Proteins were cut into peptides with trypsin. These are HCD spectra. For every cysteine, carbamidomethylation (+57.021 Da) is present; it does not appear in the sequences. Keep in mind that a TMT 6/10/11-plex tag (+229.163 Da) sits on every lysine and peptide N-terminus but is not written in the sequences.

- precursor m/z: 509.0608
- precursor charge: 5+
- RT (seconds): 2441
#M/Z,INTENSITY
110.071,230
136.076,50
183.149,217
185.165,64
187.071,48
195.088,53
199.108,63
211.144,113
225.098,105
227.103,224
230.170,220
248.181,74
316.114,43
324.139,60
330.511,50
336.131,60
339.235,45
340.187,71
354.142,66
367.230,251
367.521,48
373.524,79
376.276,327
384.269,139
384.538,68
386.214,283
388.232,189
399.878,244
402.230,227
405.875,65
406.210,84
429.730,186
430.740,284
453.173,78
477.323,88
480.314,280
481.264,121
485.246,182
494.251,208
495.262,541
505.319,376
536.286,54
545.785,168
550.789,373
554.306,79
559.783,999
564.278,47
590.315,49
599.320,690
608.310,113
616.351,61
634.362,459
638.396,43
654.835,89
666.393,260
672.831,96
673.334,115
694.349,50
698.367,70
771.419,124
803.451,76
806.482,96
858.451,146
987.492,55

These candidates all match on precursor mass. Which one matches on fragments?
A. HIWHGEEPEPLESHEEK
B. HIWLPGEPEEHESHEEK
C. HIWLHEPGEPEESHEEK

Answer: A
Matched b and y ions by option: 25 for A, 12 for B and 12 for C.

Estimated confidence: confident
Peak identities: immonium H at 110.071, int PL-CO at 183.149, int GE at 187.071, int HG at 195.088, int EP-CO at 199.108, int PL at 211.144, int SH at 225.098, int EP at 227.103, intact tag at 230.170, int GEE at 316.114, b6 3+ at 330.511, int ESH-H2O at 336.131, a1 at 339.235, int EPL at 340.187, int ESH at 354.142, b1 at 367.230, b7 3+ at 373.524, y1 at 376.276, y4 2+ at 386.214, y8 3+ at 399.878, b4 2+ at 402.230, b8 3+ at 405.875, b8 3+ 13C at 406.210, y5 2+ at 429.730, b5 2+ at 430.740, int HGEE at 453.173, b2 at 480.314, y6-H2O 2+ at 485.246, y6 2+ at 494.251, b6 2+ at 495.262, y2 at 505.319, y7 2+ at 550.789, b7 2+ at 559.783, int PLESH at 564.278, y8-H2O 2+ at 590.315, y8 2+ at 599.320, b8 2+ at 608.310, y3-H2O at 616.351, y3 at 634.362, a3 at 638.396, y9-H2O 2+ at 654.835, b3 at 666.393, b9 2+ at 672.831, b9 2+ 13C at 673.334, y4 at 771.419, b4 at 803.451, y5 at 858.451, y6 at 987.492